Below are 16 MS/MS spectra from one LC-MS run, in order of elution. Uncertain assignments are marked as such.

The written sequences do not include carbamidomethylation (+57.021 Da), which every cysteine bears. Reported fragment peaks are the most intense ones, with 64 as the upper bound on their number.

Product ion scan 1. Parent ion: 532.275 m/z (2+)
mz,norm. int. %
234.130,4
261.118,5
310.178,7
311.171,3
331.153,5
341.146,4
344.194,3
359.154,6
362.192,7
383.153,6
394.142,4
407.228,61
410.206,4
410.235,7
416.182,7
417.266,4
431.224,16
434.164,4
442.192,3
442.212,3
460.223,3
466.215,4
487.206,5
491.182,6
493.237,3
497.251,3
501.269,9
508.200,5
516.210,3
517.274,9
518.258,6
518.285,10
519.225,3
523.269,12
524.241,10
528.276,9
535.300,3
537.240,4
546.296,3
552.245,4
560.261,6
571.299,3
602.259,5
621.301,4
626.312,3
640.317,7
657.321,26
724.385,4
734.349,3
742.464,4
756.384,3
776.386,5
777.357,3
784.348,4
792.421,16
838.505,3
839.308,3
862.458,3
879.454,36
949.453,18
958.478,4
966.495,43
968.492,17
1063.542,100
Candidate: PSSSGLQPYK
Chance of being right: 99%
Not ruled out: nothing close
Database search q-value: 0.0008
Interpreted peaks:
310.178,y2
341.146,b4-H2O
359.154,b4
407.228,y3
416.182,b5
431.224,y8-H2O²⁺
517.274,y4-H2O
518.258,y4-NH3
523.269,p-H2O²⁺
657.321,b7
792.421,y7
879.454,y8
949.453,y9-NH3
966.495,y9
1063.542,p

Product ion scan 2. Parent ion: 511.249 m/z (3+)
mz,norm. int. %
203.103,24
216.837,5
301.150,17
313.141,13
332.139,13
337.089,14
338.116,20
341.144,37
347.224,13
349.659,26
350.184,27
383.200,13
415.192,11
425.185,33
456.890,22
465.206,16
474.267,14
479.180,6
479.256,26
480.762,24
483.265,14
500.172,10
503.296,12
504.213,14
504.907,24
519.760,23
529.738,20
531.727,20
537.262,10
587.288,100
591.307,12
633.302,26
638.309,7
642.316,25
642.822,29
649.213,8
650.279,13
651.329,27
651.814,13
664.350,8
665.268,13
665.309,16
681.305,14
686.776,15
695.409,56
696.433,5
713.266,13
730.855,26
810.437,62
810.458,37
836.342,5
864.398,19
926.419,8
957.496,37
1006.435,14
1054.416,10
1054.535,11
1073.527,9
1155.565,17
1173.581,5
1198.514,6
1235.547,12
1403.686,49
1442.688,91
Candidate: AGTQ(deam)TDFDGKYSIK
Chance of being right: 95%
Not ruled out: nothing close
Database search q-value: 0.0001
Interpreted peaks:
301.150,DGK internal
341.144,b4-H2O
347.224,y3
479.180,TDFD internal
479.256,y8²⁺
587.288,y10²⁺
642.822,y11-H2O²⁺
651.814,y11²⁺
695.409,y6
730.855,y13²⁺
810.437,y7
957.496,y8
1054.535,y9-H2O
1155.565,y10-H2O
1173.581,y10
1403.686,y12
1442.688,y13-H2O

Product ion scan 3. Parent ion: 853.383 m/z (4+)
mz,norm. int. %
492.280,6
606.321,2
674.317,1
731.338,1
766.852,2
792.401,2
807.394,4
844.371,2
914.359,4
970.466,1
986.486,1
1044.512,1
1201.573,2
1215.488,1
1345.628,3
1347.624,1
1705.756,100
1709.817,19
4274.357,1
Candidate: unassigned

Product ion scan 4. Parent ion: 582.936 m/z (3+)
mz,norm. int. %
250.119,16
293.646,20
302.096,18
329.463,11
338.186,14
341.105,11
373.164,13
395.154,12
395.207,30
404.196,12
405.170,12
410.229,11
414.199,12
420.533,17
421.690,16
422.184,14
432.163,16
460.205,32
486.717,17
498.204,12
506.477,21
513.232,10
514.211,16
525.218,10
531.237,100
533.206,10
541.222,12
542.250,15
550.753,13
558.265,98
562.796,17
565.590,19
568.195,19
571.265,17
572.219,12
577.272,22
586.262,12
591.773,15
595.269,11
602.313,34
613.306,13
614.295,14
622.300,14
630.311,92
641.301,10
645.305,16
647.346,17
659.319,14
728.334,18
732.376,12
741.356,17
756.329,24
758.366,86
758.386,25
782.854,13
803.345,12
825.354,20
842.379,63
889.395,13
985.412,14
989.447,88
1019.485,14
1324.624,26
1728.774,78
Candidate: KTDDAVQFNS(-h2o)TYGYR
Chance of being right: 75%
Not ruled out: KTDDAVQFNST(-h2o)YGYR, probability 15%
These differ only in where the modification sits.
Interpreted peaks for the leading candidate:
302.096,DDA internal
338.186,y2
395.207,y3
414.199,DAVQ internal
421.690,y7²⁺
460.205,b4
486.717,y8-NH3²⁺
513.232,b5-H2O
514.211,b5-NH3
531.237,b5
550.753,y9-NH3²⁺
558.265,y4
577.272,p-NH3³⁺
586.262,b11-H2O²⁺
595.269,b11²⁺
602.313,a6
630.311,b6
641.301,y5-H2O
659.319,y5
728.334,y6
741.356,b7-NH3
758.366,b7
825.354,y7-NH3
842.379,y7
989.447,y8
1019.485,b9

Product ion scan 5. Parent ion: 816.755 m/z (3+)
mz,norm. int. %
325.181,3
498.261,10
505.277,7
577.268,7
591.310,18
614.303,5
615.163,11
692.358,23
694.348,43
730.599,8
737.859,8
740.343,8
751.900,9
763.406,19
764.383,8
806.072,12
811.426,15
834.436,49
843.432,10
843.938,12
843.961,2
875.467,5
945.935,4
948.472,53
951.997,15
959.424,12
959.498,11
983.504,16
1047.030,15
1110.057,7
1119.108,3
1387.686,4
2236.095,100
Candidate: VLSGQYARPTDAQINAATSQTQK
Chance of being right: 90%
Not ruled out: nothing close
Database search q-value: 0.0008
Interpreted peaks:
591.310,y5
692.358,y6
694.348,b13²⁺
763.406,y7
834.436,y8
843.432,b16²⁺
843.938,b16²⁺ iso1
875.467,b8
948.472,y9
1110.057,y21-NH3²⁺
1387.686,b13
2236.095,y21

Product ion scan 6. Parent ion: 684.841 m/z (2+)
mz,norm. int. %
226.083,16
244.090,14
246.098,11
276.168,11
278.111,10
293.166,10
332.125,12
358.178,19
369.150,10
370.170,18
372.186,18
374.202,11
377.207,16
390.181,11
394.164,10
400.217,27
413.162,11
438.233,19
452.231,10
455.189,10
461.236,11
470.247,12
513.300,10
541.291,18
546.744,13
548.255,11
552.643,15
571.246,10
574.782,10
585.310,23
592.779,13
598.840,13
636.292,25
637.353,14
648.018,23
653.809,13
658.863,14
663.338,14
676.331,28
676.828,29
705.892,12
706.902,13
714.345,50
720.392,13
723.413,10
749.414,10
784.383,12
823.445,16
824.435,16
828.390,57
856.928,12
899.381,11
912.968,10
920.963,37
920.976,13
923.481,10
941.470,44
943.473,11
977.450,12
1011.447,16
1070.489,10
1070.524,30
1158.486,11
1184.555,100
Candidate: ALNEINQ(deam)FYQK
Chance of being right: 90%
Not ruled out: ALNEIN(deam)QFYQK, probability 5%
These differ only in where the modification sits.
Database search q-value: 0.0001
Interpreted peaks for the leading candidate:
438.233,y3
513.300,a5
541.291,b5
585.310,y4
592.779,y9²⁺
676.331,p-NH3²⁺
676.828,p-NH3²⁺ iso1
714.345,y5
784.383,b7
828.390,y6
941.470,y7
1070.524,y8
1184.555,y9

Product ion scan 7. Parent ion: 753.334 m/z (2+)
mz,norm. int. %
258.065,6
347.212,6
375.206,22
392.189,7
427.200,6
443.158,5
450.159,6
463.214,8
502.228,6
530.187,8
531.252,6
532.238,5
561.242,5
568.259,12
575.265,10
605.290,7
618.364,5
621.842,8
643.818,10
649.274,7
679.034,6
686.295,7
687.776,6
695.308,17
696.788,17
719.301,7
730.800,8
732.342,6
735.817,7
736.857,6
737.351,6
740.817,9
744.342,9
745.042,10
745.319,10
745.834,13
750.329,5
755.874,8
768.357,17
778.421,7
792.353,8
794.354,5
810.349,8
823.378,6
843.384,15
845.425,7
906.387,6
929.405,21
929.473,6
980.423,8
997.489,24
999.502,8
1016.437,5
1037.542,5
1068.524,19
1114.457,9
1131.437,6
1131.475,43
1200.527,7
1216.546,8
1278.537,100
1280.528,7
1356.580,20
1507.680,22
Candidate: LNFN(deam)SSFQNYDR
Chance of being right: 99%
Not ruled out: nothing close
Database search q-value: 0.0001
Interpreted peaks:
347.212,a3
375.206,b3
687.776,y11-H2O²⁺
695.308,y5
696.788,y11²⁺
744.342,p-H2O²⁺
929.405,y7
1016.437,y8
1114.457,y9-NH3
1131.475,y9
1216.546,b10
1278.537,y10

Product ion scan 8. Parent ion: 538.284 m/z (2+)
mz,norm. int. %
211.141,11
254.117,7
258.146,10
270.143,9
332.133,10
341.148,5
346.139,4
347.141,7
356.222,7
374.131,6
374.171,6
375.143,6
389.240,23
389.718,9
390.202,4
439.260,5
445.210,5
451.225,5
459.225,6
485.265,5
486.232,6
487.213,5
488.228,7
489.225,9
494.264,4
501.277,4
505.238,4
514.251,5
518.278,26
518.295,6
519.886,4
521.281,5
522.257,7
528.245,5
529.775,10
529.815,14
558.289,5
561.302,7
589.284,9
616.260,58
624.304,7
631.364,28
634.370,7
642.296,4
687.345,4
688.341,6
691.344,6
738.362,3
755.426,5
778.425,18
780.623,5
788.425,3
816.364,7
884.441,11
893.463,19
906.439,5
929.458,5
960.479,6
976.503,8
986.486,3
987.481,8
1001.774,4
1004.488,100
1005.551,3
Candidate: VT(-h2o)DFIELEK
Chance of being right: 90%
Not ruled out: nothing close
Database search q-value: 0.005
Interpreted peaks:
258.146,y2-H2O
270.143,a3
346.139,T(-h2o)DF internal
389.240,y3
389.718,y6²⁺
390.202,FIE internal
445.210,b4
459.225,T(-h2o)DFI internal
518.278,y4
529.775,p-NH3²⁺
558.289,b5
631.364,y5
687.345,b6
778.425,y6
893.463,y7
929.458,b8
976.503,y8

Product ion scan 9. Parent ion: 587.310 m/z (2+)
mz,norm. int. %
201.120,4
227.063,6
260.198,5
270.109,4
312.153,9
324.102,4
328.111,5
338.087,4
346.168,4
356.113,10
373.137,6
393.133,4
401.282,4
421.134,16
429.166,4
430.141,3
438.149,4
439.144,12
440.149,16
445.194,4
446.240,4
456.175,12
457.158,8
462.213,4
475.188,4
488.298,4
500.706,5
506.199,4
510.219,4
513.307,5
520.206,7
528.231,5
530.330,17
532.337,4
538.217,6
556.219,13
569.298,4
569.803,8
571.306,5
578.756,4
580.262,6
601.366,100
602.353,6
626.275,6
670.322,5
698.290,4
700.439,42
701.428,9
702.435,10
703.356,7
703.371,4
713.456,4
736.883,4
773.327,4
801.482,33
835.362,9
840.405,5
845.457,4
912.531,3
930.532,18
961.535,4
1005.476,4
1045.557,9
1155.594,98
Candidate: QDETVAEIIR
Chance of being right: 99%
Not ruled out: nothing close
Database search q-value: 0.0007
Interpreted peaks:
227.063,b2-NH3
356.113,b3-NH3
373.137,b3
401.282,y3
445.194,DETV internal
456.175,b4-H2O
457.158,b4-NH3
513.307,y4-NH3
530.330,y4
556.219,b5-NH3
601.366,y5
626.275,b6-H2O
700.439,y6
773.327,b7
801.482,y7
912.531,y8-H2O
930.532,y8
1045.557,y9

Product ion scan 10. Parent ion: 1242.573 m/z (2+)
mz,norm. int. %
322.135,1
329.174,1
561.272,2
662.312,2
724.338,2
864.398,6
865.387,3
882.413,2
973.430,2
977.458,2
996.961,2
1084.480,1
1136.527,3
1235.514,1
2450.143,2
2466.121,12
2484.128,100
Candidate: TNIFADDNVS(-h2o)SSNAALGTYASNNR
Chance of being right: 10%
Not ruled out: TNIFADDNVSS(-h2o)SNAALGTYASNNR, probability 10%; TNIFADDNVSSS(-h2o)NAALGTYASNNR, probability 10%; TNIFADDNVSSSNAALGT(-h2o)YASNNR, probability 5%
These differ only in where the modification sits.
Interpreted peaks for the leading candidate:
561.272,y5
662.312,b6
724.338,y6
864.398,y8-H2O
865.387,y8-NH3
882.413,y8
973.430,b9-NH3
2484.128,p

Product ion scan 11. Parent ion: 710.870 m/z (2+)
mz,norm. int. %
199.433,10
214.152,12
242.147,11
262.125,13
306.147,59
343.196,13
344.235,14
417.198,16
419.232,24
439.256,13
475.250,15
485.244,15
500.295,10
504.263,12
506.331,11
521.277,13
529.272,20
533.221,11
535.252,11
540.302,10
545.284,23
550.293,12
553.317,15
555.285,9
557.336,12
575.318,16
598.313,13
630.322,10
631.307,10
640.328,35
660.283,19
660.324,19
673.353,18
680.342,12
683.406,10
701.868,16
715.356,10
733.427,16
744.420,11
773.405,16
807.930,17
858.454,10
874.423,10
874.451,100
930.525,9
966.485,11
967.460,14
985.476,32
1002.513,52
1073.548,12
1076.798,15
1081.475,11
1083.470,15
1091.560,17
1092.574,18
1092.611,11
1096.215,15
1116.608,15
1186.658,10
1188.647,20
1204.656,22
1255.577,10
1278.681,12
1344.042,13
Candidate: AAYIQTLKDSLES(-h2o)
Chance of being right: 50%
Not ruled out: AAYIQTLKDSLE(-h2o)S, probability 35%
These differ only in where the modification sits.
Interpreted peaks for the leading candidate:
306.147,b3
343.196,IQT internal
417.198,y4
419.232,b4
529.272,b5-H2O
630.322,b6-H2O
631.307,b6-NH3
660.324,y6
701.868,p-H2O²⁺
773.405,y7
874.451,y8
985.476,y9-NH3
1002.513,y9
1073.548,b10-H2O
1091.560,b10
1186.658,b11-H2O
1204.656,b11
1278.681,y11

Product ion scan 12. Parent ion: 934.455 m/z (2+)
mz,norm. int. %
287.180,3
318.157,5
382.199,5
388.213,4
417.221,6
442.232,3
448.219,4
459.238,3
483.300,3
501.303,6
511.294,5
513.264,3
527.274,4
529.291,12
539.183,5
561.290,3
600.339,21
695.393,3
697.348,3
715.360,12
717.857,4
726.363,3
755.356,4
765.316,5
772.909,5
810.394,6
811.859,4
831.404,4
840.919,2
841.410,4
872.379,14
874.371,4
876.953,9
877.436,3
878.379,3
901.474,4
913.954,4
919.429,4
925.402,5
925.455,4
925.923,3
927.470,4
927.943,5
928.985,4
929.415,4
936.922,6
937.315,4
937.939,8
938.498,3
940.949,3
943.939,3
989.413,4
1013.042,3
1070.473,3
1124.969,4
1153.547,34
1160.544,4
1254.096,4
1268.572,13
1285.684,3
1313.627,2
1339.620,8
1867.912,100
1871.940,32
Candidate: TSGLGIADPIATN(-nh3)DTPEGR
Chance of being right: 35%
Not ruled out: nothing close
Interpreted peaks:
501.303,a6
511.294,b6-H2O
529.291,b6
600.339,b7
697.348,b8-H2O
715.360,b8
717.857,y14-H2O²⁺
755.356,y15²⁺
831.404,y17-H2O²⁺
872.379,y8
925.402,y9-H2O
925.455,p-H2O²⁺
1153.547,y11
1268.572,y12
1339.620,y13

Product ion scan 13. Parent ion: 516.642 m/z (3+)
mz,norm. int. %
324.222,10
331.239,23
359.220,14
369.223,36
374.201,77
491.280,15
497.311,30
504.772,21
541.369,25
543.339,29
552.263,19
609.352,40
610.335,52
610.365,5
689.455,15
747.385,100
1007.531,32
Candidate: DLARPGHIFPLIAK
Chance of being right: 75%
Not ruled out: nothing close
Interpreted peaks:
331.239,y3
374.201,b7²⁺
541.369,y5
609.352,b11²⁺
610.335,b6
747.385,b7
1007.531,b9

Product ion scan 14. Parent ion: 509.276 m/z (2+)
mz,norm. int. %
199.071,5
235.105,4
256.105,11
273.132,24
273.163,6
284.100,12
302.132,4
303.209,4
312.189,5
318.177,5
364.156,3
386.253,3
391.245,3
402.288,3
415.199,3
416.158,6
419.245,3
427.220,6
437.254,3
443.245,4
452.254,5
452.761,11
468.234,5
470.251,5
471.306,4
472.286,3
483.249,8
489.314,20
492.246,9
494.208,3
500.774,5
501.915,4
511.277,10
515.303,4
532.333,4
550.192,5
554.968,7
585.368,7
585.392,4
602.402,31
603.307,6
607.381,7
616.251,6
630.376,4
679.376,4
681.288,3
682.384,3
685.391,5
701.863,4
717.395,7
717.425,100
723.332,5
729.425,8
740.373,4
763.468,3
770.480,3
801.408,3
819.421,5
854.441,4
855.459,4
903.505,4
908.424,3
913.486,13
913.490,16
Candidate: NWDLSVKR
Chance of being right: 99%
Not ruled out: nothing close
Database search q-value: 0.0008
Interpreted peaks:
273.132,a2
284.100,b2-NH3
303.209,y2
402.288,y3
415.199,WDL internal
416.158,b3
443.245,y7-H2O²⁺
452.254,y7²⁺
471.306,y4-H2O
472.286,y4-NH3
489.314,y4
500.774,p-NH3²⁺
585.368,y5-NH3
602.402,y5
717.425,y6
903.505,y7

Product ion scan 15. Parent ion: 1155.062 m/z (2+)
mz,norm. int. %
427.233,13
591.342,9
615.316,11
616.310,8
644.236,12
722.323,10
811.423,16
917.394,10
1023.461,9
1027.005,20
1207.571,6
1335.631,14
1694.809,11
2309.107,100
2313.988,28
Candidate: STAAGNIPVYQLATQTDTNGMR
Chance of being right: 60%
Not ruled out: nothing close
Interpreted peaks:
615.316,b7
811.423,b9
1023.461,y9
1207.571,y11
1335.631,y12
1694.809,y15
2309.107,p

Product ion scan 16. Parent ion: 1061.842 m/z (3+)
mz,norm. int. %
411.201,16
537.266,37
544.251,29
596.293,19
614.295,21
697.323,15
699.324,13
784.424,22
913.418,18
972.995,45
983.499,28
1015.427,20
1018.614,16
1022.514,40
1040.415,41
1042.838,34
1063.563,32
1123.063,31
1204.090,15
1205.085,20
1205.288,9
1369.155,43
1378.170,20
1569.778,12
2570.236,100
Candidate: GNASVNAYYQ(deam)ADNTPVAGYTAATVYMDKVK
Chance of being right: 35%
Not ruled out: GNASVNAYYQADN(deam)TPVAGYTAATVYMDKVK, probability 10%; GNASVNAYYQADNTPVAGYTAATVYMDKVK at M+1, probability 5%
Interpreted peaks for the leading candidate:
411.201,b5-H2O
614.295,b7
1022.514,y19²⁺
1042.838,y29³⁺
1204.090,y22²⁺
1369.155,y25-H2O²⁺
1378.170,y25²⁺
2570.236,y23

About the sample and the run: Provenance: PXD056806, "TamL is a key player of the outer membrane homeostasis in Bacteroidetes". Sample organism: Flavobacterium johnsoniae. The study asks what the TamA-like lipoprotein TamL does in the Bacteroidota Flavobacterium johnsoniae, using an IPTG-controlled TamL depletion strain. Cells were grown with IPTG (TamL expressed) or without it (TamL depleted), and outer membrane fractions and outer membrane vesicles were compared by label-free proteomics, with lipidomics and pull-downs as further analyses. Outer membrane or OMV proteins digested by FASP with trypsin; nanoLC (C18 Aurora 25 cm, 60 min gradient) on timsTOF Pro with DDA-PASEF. Sample conditions: medium: CYE medium. Digested with trypsin. Note that the instrument was timsTOF Pro.